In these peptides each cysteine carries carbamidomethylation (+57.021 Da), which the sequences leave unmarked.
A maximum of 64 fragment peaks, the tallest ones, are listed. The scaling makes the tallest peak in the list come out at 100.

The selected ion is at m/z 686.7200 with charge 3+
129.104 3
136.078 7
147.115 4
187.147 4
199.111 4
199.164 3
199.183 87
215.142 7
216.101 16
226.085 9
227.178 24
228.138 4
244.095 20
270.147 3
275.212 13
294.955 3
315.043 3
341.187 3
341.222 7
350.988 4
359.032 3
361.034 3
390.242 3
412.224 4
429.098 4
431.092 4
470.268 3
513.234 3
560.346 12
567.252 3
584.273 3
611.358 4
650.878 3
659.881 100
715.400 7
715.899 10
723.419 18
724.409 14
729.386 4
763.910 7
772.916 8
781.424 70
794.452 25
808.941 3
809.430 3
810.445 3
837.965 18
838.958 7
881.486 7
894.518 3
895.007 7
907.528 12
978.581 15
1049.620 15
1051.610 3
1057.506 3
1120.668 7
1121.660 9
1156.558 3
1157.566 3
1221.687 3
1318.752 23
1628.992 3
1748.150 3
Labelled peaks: y1-H2O (129.104), imm(Y) (136.078), y1 (147.115), internal PT (199.111), internal II-CO (199.183), internal NE-CO (216.101), internal NE-H2O (226.085), internal II (227.178), internal IN (228.138), internal NE (244.095), internal PTA (270.147), y2 (275.212), internal PTAA (341.187), internal IIN (341.222), y3 (390.242), internal PTAAA (412.224), internal IINE (470.268), y5 (560.346), y12^2+ (611.358), y13-H2O^2+ (650.878), y13^2+ (659.881), y14-H2O^2+ (715.400), y14-H2O^2+ 13C (715.899), y6 (723.419), y14^2+ (724.409), y15-NH3^2+ (772.916), y15^2+ (781.424), y7 (794.452), y16^2+ (837.965), y17^2+ (894.518), y8 (907.528), y9 (978.581), y10 (1049.620), y12 (1221.687), y13 (1318.752)
Likeliest peptide: LR[Deamidated]IINEPTAAAIAYGLDKK [65%]; else LRIINEPTAAAIAYGLDKK at M+1 [20%]; else LRIIN[Deamidated]EPTAAAIAYGLDKK [5%]
Precursor neutral mass: 2057.138 Da

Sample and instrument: Biological source: Homo sapiens. Fragmentation technique: HCD.